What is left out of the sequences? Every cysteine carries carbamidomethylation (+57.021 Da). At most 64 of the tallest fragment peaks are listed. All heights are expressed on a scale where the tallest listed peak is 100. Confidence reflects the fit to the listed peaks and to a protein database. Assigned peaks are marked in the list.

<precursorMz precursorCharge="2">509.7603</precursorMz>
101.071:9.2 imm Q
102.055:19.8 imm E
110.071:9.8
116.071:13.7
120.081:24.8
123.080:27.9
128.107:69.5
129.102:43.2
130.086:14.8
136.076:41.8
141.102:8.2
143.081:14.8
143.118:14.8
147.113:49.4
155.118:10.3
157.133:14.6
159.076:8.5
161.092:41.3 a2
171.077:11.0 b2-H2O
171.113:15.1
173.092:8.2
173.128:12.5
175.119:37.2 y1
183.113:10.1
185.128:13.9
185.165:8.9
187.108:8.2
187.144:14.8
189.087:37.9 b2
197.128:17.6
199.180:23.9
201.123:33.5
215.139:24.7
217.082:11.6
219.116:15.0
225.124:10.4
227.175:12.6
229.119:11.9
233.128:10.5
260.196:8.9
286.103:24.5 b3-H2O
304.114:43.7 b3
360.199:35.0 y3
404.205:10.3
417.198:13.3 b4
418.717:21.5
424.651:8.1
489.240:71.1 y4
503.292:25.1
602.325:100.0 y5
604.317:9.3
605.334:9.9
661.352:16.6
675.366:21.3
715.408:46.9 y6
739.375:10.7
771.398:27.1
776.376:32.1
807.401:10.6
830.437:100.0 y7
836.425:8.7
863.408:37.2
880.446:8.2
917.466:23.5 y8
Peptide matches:
* TSDLLEGQR [0.99]
Chemical formula: C41H71N13O17; Precursor error: -3.0 ppm; Share of listed intensity explained: 41%; Bond coverage: 7 of 8; Residues whose order the peaks leave open: G7-Q8

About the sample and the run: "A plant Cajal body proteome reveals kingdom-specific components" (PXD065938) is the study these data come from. Organism: Nicotiana benthamiana. Recorded for this sample: material: leaf nuclear fractions and isolated Cajal bodies; extract: fluorescence-activated sorted nuclei and particles, crosslink reversed; method: label-free, Orbitrap Exploris 480, top20 HCD; pooled peak list. Protein digestion was performed with trypsin. Fragment peaks have been charge-reduced to 1+ wherever their charge could be determined.